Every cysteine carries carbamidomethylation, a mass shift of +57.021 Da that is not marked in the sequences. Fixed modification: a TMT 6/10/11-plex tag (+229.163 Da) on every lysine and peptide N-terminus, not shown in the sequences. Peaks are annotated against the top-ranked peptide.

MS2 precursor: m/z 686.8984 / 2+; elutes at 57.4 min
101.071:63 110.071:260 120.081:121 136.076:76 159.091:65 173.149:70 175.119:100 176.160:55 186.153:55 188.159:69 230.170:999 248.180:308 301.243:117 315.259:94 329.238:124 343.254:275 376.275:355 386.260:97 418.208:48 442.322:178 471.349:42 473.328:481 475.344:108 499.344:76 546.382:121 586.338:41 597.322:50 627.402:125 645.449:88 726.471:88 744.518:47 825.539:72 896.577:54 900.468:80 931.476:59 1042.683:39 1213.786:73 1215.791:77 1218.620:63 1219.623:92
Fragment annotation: 376.275 (y1 +K), 473.328 (y2 +P), 931.476 (y6), 343.254 (b1 +L), 442.322 (b2 +V), 900.468 (b6), 315.259 (a1), 230.170 (whole tag)
Hits:
#1 LVPDMDPK 0.90
PTMs: only the fixed ones | Elemental formula: C56[13C]8H107N11[15N]2O17S | Error: -1.1 ppm | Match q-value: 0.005 | Protein match: Cytosolic non-specific dipeptidase (CNDP2, A0A669D7W7) | Residues: 363-370 | Observed mass: 1371.782 Da | Order not shown by the fragments: P3-D6

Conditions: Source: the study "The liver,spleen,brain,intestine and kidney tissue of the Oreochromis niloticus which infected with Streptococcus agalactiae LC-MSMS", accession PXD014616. Sample organism: Oreochromis niloticus niloticus. Sample conditions: fraction: 10. Digestion of the proteins employed trypsin. Instrument used: Q Exactive. Fragmentation used: HCD.